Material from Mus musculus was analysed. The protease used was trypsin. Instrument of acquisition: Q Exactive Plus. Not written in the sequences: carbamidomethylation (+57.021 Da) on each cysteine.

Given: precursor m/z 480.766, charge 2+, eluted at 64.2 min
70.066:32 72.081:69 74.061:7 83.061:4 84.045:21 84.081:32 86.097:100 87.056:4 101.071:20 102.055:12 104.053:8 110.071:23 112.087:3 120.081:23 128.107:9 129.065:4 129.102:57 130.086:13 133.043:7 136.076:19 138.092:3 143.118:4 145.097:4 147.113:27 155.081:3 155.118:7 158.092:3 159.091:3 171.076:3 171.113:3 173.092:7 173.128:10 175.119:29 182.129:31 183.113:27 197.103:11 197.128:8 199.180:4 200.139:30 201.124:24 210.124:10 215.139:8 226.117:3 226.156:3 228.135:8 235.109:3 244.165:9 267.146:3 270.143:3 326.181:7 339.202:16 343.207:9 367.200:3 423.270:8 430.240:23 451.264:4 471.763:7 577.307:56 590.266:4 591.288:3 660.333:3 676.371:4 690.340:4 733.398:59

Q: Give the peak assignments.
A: V immonium at 72.081, y7+ at 733.398, y5+ at 577.307, P immonium at 70.066, a2+ at 200.139, y1+ at 175.119, F immonium at 120.081, y4+ at 430.240, Q-NH3 immonium at 84.045, a1+ at 101.071, b2-H2O+ at 210.124, y3+ at 343.207, b2+ at 228.135, y3-NH3+ at 326.181, precursor-H2O++ at 471.763, y6+ at 676.371, y1-NH3+ at 158.092, y7++ at 367.200, R-NH3 immonium at 112.087, b3-H2O+ at 267.146, internal FS at 235.109

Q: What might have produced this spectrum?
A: QVGVFSPAR 99%

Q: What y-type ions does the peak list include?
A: y1, y3, y4, y5, y6 and y7.

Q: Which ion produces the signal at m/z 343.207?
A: The peak at m/z 343.207 is the ion y3+, which here means the last 3 residues (PAR), charge 1+.

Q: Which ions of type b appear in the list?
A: b2.